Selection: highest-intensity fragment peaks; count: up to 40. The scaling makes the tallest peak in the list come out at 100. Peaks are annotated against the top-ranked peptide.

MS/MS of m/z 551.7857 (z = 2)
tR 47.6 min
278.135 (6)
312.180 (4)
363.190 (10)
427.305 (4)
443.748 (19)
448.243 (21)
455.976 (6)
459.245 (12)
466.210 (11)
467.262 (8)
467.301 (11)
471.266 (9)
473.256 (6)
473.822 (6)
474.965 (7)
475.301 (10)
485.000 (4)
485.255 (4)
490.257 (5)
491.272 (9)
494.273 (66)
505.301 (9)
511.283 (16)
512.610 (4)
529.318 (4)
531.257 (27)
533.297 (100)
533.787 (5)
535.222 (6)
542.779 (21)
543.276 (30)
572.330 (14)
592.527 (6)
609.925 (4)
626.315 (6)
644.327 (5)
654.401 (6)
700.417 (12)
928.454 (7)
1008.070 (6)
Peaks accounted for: 312.18 -> y2 | 443.75 -> y7^2 | 459.25 -> y3 | 494.27 -> y8^2 | 542.78 -> parent-H2O^2 | 543.28 -> parent-NH3^2 | 572.33 -> y4 | 626.32 -> b6-H2O | 644.33 -> b6 | 700.42 -> y5 | 928.45 -> b8
ID: DTGEKLFHR
Estimated confidence: almost certain
Calculated mass: 1101.5567 Da | Explained intensity: 37% | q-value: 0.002 | Source protein: CWF19-like protein 1 (CWF19L1, Q69YN2) | Protein's organism: Homo sapiens | Measured neutral mass: 1101.557 Da | Order taken from the database: G3-E4

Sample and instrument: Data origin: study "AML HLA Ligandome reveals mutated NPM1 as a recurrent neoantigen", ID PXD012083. Organism of origin: Homo sapiens. The study profiles HLA class I and class II (HLA-DR) ligandomes of primary acute myeloid leukemia tumor samples and two AML cell lines to look for endogenous neoantigens from recurrent shared mutations such as NPM1. Thirteen patient PBMC samples were each measured three times with complementary acquisition methods on an Orbitrap Elite, and the cell lines were measured on a Fusion Lumos. Sample details: material: peripheral blood mononuclear cells; clinical group: acute myeloid leukemia; extract: HLA-bound peptides (immunoprecipitation). The spectra come from peptides that were not subjected to protease digestion. MS2 fragmentation method: CID.